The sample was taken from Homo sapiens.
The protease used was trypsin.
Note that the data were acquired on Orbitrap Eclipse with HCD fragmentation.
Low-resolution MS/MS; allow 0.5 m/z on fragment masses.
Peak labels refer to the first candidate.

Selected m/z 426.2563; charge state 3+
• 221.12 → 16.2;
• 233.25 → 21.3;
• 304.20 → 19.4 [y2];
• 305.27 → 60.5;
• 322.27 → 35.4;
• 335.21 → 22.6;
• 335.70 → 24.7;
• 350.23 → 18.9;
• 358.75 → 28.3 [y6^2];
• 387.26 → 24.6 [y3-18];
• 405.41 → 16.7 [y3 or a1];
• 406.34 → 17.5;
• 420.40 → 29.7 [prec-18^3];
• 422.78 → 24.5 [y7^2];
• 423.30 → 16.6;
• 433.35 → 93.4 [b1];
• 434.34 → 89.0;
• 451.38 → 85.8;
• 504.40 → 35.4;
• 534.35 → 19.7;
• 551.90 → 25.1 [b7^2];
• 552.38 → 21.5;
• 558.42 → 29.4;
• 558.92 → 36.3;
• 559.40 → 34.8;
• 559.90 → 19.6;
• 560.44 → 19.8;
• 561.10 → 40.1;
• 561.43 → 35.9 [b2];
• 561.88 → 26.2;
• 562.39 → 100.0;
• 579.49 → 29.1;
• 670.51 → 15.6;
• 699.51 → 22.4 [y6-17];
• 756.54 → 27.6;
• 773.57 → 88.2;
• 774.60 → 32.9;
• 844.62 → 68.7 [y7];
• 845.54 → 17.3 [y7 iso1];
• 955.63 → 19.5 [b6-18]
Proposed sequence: (tmtpro)-QQVVLTER
Conf.: tentative
Next best: (tmtpro)-QQVLVTER, speculative
Precursor neutral mass: 1275.747 Da